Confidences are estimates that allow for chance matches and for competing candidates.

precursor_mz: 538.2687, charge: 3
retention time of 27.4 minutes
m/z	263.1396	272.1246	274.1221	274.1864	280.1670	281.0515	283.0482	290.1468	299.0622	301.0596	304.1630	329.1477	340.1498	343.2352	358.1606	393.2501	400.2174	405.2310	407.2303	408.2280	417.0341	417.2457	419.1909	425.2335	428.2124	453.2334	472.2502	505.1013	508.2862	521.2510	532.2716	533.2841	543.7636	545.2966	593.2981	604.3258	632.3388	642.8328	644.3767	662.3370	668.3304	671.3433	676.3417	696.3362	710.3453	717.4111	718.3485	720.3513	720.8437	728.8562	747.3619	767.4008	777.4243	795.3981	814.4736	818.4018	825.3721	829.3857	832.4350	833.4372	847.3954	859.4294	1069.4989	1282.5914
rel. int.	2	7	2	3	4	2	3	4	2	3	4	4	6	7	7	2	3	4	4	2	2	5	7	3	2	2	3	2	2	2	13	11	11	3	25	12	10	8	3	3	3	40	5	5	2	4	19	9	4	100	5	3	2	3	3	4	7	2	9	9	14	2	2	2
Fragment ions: -
Possible peptides: none found
Neutral mass: 1611.784 Da

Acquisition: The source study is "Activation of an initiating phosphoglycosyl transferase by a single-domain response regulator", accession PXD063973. The sample is from Myxococcus xanthus DK 1622. Protein cleavage by trypsin. Tandem mass spectra were obtained on Orbitrap Exploris 480 by means of HCD fragmentation.